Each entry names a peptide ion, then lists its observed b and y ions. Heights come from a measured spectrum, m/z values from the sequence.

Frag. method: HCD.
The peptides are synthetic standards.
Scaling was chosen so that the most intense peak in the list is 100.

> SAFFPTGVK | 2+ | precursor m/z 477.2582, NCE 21
147.1128: 3 (y1)
159.0764: 45 (b2)
306.1448: 30 (b3)
324.6894: 1 (y6++)
398.2236: 53 (y7++)
404.2504: 1 (y4)
433.7422: 3 (y8++)
453.2133: 8 (b4)
501.3031: 73 (y5)
648.3715: 59 (y6)
795.4399: 100 (y7)
807.4036: 1 (b8)
866.4771: 2 (y8)

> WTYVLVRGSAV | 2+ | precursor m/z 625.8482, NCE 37
118.0863: 8 (y1)
189.1234: 5 (y2)
288.1343: 19 (b2)
451.1976: 4 (b3)
489.2780: 23 (y5)
588.3464: 34 (y6)
701.4304: 84 (y7)
800.4988: 65 (y8)
963.5622: 100 (y9)
1064.6099: 45 (y10)

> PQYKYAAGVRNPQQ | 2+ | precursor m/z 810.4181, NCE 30
147.0764: 9 (y1)
226.1186: 100 (b2)
372.1878: 17 (y3)
389.1819: 39 (b3)
486.2307: 6 (y4)
517.2769: 19 (b4)
616.3307: 9 (y11++)
624.8278: 6 (b11++)
642.3318: 17 (y5)
673.3542: 6 (b12++)
680.3402: 19 (b5)
697.8624: 11 (y12++)
737.3835: 17 (b13++)
741.4002: 6 (y6)
751.3774: 11 (b6)
761.8917: 6 (y13++)
798.4217: 43 (y7)
822.4145: 11 (b7)
869.4588: 37 (y8)
940.4959: 56 (y9)
1103.5592: 78 (y10)
1134.6055: 6 (b10)
1231.6542: 24 (y11)
1248.6484: 9 (b11)
1394.7175: 26 (y12)

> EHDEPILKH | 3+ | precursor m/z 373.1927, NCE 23
156.0768: 100 (y1)
199.1315: 8 (y3++)
267.1088: 17 (b2)
284.1717: 18 (y2)
304.2000: 56 (y5++)
304.6192: 9 (b5++)
368.7213: 2 (y6++)
382.1357: 13 (b3)
397.2558: 92 (y3)
426.2347: 18 (y7++)
481.7507: 3 (b8++)
494.7642: 8 (y8++)
510.3398: 17 (y4)
511.1783: 50 (b4)
607.3926: 12 (y5)
608.2311: 27 (b5)
721.3151: 5 (b6)
851.4622: 2 (y7)

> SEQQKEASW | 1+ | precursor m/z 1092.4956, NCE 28
217.0819: 4 (b2)
345.1405: 15 (b3)
473.1991: 37 (b4)
601.2940: 19 (b5)
620.3038: 37 (y5)
730.3366: 100 (b6)
748.3624: 14 (y6)
801.3737: 96 (b7)
876.4210: 11 (y7)
888.4058: 68 (b8)